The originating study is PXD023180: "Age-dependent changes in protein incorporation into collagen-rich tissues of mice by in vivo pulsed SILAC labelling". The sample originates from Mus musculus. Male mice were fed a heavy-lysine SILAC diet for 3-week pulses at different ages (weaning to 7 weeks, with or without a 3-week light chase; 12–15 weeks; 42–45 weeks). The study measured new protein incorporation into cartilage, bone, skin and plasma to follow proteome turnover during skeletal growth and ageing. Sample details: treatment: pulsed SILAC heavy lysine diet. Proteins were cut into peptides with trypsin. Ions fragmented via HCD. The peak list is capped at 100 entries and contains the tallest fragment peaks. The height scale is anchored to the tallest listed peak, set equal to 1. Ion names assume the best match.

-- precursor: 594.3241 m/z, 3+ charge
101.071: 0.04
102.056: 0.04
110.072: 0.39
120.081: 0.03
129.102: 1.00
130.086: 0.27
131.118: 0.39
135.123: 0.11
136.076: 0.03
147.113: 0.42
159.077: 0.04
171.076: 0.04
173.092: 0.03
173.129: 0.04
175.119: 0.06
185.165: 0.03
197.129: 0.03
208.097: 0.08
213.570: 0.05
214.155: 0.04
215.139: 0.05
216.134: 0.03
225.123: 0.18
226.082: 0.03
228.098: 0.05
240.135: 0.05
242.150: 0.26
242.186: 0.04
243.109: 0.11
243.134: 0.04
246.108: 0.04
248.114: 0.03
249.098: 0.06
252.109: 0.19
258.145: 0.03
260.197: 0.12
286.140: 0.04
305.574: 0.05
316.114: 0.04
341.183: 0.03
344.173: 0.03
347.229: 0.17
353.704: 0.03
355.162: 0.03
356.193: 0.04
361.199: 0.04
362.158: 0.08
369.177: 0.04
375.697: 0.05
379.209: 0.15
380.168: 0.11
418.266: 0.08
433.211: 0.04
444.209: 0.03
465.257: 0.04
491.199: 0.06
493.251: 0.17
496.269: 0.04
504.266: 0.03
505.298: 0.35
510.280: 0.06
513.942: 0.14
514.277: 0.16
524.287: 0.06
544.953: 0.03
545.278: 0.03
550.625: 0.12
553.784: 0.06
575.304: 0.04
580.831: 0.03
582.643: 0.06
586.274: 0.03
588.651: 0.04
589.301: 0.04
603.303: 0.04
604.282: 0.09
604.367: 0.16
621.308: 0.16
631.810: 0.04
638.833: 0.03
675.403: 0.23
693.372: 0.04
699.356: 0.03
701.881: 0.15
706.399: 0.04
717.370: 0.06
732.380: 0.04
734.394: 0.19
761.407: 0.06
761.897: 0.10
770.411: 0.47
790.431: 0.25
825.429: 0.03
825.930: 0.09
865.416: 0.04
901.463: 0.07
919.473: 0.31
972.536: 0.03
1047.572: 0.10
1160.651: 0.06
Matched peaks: 147.113 is y1, 260.197 is y2, 347.229 is y3, 418.266 is y4, 505.298 is y5, 604.367 is y6, 675.403 is y7, 790.431 is y8, 919.473 is y9, 1047.572 is y10, 524.287 is y10^2, 1160.651 is y11, 580.831 is y11^2, 701.881 is y13^2, 770.411 is y14^2, 513.942 is y14^3, 242.150 is b2, 379.209 is b3, 493.251 is b4, 621.308 is b5, 734.394 is b6, 496.269 is b8^2, 553.784 is b9^2, 589.301 is b10^2, 638.833 is b11^2, 129.102 is y1-H2O, 130.086 is y1-NH3, 242.186 is y2-H2O, 901.463 is y9-H2O, 693.372 is y13-NH3^2, 761.407 is y14-H2O^2, 761.897 is y14-NH3^2, 825.429 is y15-H2O^2, 825.930 is y15-NH3^2, 225.123 is b2-NH3, 361.199 is b3-H2O, 603.303 is b5-H2O, 604.282 is b5-NH3, 717.370 is b6-NH3, 214.155 is a2, 465.257 is a4, 706.399 is a6, 588.651 is parent-NH3^3, 159.077 is int. SA, 228.098 is int. SAS-H2O, 240.135 is int. KE-H2O, 243.109 is int. NQ, 246.108 is int. SAS, 252.109 is int. HN, 258.145 is int. KE, 286.140 is int. DAV, 316.114 is int. EDA, 356.193 is int. NQL, 380.168 is int. QHN, 444.209 is int. KEDA, 101.071 is imm(Q), 102.056 is imm(E), 110.072 is imm(H), 514.277 is y14^3 M+1
Matches:
  LQHNQLKEDAVSASLK (confidence 0.99)
PTMs: none
Elemental formula: C76H129N23O26
Error: +1.4 ppm
Explained intensity: 78%
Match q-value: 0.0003
Observed mass: 1779.950 Da
Termini: one end was not made by the enzyme